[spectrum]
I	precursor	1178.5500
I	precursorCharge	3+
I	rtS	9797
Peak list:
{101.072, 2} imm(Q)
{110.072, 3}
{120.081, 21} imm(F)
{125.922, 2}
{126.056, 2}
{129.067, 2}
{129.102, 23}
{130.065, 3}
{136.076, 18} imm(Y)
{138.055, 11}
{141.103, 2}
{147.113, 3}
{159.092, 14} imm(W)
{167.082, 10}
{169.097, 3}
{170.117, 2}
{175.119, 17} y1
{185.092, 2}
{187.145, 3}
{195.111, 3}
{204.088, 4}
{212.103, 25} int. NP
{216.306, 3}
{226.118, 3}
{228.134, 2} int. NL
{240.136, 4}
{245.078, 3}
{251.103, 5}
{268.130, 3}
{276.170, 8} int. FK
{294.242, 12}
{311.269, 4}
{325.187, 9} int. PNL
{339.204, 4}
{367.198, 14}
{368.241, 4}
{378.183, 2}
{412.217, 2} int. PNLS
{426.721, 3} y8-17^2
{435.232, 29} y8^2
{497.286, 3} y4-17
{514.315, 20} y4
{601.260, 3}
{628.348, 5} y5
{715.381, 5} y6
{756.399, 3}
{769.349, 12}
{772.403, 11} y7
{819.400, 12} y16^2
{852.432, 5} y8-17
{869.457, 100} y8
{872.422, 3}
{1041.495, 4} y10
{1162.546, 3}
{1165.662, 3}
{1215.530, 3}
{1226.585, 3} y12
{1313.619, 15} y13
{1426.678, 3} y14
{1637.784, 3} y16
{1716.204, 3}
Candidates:
#1 [Acetyl]-LNVFKNDQDTWDYTNPNLSGQGDPGSNPNKR [high, 85%]
#2 LNVFK[Acetyl]NDQDTWDYTNPNLSGQGDPGSNPNKR [very low, 5%]
PTMs: acetylation on the N-terminus | Formula: C151H225N45O54 | Monoisotopic mass: 3532.6244 Da | Mass error: +1.1 ppm | Bond coverage: 11 of 30 | Protein's organism: Homo sapiens | Measured neutral mass: 3532.628 Da | Order not fixed by the main ion series: L1-N15, P16-N17, G20-Q21, G22-D23, P28-K30

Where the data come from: Sample organism: Homo sapiens. The protease used was trypsin. The data were collected using HCD fragmentation.